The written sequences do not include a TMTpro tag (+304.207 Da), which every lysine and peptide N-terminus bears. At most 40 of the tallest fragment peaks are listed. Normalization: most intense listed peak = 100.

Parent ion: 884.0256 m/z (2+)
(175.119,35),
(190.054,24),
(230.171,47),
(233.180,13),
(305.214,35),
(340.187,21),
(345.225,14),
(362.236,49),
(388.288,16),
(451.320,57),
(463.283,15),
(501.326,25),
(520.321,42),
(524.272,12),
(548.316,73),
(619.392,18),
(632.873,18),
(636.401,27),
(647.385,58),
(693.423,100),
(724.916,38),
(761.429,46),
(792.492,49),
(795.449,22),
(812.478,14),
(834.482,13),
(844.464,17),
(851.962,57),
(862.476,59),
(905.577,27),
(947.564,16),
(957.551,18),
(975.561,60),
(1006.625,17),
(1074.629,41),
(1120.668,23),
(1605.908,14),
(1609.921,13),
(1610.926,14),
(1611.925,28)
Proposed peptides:
1) GWVNTLVGGQK, probability 99%
Formula: C68[13C]14H133N17[15N]4O21
Precursor error: +1.7 ppm
Bonds covered: 9 of 10
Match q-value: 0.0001
Species: Mus musculus
Peak annotations: 451.320 -> y1 | 636.401 -> y3 | 693.423 -> y4 | 792.492 -> y5 | 905.577 -> y6 | 1006.625 -> y7 | 1120.668 -> y8 | 362.236 -> b1 | 548.316 -> b2 | 647.385 -> b3 | 761.429 -> b4 | 862.476 -> b5 | 975.561 -> b6 | 1074.629 -> b7 | 844.464 -> b5-18 | 957.551 -> b6-18 | 520.321 -> a2 | 619.392 -> a3 | 834.482 -> a5 | 947.564 -> a6 | 305.214 -> tag ion

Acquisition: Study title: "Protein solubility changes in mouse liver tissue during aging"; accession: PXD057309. The sample was prepared from Mus musculus. Sample conditions: run type: fraction series; material: liver; fraction: 15. Digestion enzyme: trypsin. Setup: Orbitrap Exploris 480, HCD.